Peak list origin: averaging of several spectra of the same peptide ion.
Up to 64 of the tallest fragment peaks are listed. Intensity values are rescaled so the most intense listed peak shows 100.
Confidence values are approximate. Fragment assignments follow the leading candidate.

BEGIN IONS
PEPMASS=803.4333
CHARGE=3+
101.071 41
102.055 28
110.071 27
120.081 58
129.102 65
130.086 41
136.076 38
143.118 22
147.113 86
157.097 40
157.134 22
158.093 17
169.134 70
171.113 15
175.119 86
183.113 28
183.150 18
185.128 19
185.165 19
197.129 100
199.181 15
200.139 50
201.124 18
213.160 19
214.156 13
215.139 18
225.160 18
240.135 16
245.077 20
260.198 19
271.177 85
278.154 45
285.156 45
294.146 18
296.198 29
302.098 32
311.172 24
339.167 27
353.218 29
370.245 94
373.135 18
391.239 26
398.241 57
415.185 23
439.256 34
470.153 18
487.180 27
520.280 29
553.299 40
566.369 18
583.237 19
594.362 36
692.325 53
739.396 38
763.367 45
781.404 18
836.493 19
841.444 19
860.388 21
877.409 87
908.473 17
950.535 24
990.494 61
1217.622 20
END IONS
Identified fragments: [(101.071, "imm Q"), (102.055, "imm E"), (129.102, "a2"), (130.086, "y1-NH3"), (147.113, "y1"), (157.097, "b2"), (200.139, "a3"), (278.154, "y2"), (285.156, "b4"), (302.098, "int. GDE"), (370.245, "a5"), (373.135, "int. AGDE"), (391.239, "y3"), (398.241, "b5"), (415.185, "int. GDEL"), (439.256, "int. PVIE"), (520.280, "y4"), (553.299, "int. PVIEN"), (566.369, "a7"), (594.362, "b7"), (692.325, "y6"), (763.367, "y7"), (836.493, "b9"), (860.388, "y8-NH3"), (877.409, "y8"), (950.535, "b10"), (990.494, "y9"), (1217.622, "y11")]
Interpretation: VGAGLPVIENLQNLLNAGDELMK
Chance of being right: 99%
PTMs: none | Chemical formula: C105H178N28O34S | Calculated mass: 2407.2781 Da | Share of listed intensity explained: 53% | Cleavages seen: 15 of 22 | Source protein: Bifunctional aspartokinase/homoserine dehydrogenase 1 (thrA, P00561) | Organism: Escherichia coli | Order taken from the database: V1-G2, A3-G4, P6-V7, I8-E9, L11-Q12, N13-L14, G18-D19

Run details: The biological source of the sample is Escherichia coli. Acquired with HCD fragmentation.